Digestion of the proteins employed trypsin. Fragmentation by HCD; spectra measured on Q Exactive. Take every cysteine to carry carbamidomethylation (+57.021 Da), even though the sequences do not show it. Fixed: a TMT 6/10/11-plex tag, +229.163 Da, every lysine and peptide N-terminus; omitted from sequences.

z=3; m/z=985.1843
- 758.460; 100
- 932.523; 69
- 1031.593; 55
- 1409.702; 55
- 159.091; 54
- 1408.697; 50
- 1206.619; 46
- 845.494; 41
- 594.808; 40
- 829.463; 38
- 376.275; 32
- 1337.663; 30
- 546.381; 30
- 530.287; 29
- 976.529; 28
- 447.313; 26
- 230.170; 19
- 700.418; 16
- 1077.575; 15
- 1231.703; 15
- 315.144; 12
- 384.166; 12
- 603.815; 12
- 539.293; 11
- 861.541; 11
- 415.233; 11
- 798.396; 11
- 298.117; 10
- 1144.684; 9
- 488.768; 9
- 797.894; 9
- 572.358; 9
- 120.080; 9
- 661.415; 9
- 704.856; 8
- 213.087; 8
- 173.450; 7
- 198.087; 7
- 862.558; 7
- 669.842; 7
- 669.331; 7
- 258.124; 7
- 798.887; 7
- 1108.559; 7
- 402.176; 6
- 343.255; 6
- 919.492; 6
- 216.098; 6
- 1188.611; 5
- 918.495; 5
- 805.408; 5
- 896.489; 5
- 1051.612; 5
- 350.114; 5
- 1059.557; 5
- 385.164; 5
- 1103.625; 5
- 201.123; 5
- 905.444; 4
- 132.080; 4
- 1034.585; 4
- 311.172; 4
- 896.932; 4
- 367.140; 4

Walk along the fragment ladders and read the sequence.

Neutral precursor mass: 2952.531 Da, from m/z 985.1843 at charge 3+.

y ions: C-terminus first, starting mass water plus a proton (19.018):
y1 376.275: +357.257 = K(+229.16)
y2 447.313: +71.038 = A
y3 546.381: +99.068 = V
y5 758.460: +212.079 = tentatively D + P, order unknown
y6 845.494: +87.034 = S
y7 932.523: +87.029 = S
y8 1031.593: +99.070 = V
y9 1144.684: +113.091 = L/I
y10 1231.703: +87.019 = S
Subtract the last y ion from the whole peptide (MH+): 1721.84 = unidentified residues

b fragments, read from the N-terminus, starting with one proton (1.007):
b1 343.255: +342.248 = L/I with the terminal +229.16
b3 572.358: +229.103 = tentatively Q + T, order unknown
b4 700.418: +128.060 = Q
b5 829.463: +129.045 = E
b6 976.529: +147.066 = F
b7 1077.575: +101.046 = T
b8 1206.619: +129.044 = E
b9 1337.663: +131.044 = M
b10 1408.697: +71.034 = A

The complement of y 1231.703 lies 314.15 from b 1408.697: tentatively Q + W, order unknown

Partial sequence: L[229.103]QEFTEMA[314.15]SLVSS[212.079]VAK. Any L could be I.

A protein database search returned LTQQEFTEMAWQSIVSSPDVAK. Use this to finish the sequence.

229.103 = TQ (calculated 229.106)
314.15 = WQ (calculated 314.138)
212.079 = PD (calculated 212.080)
The whole peptide comes to 2952.531 Da, against 2952.531 measured.

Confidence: almost certain, 99%
Fragment annotation: y1 376.28, y2 447.31, y3 546.38, y5 758.46, y6 845.49, y7 932.52, y8 1031.59, y9 1144.68, y10 1231.70, b1 343.26, b3 572.36, b4 700.42, b5 829.46, b6 976.53, b7 1077.58, b8 1206.62, b9 1337.66, b10 1408.70, b7-H2O 1059.56, b8-H2O 1188.61, internal QS-H2O 198.09, internal SI 201.12, internal PD 213.09, internal QS 216.10, internal AW 258.12, internal WQ 315.14, internal WQS-H2O 384.17, internal WQS 402.18, imm F 120.08, imm W 159.09, tag ion 230.17, b10 iso1 1409.70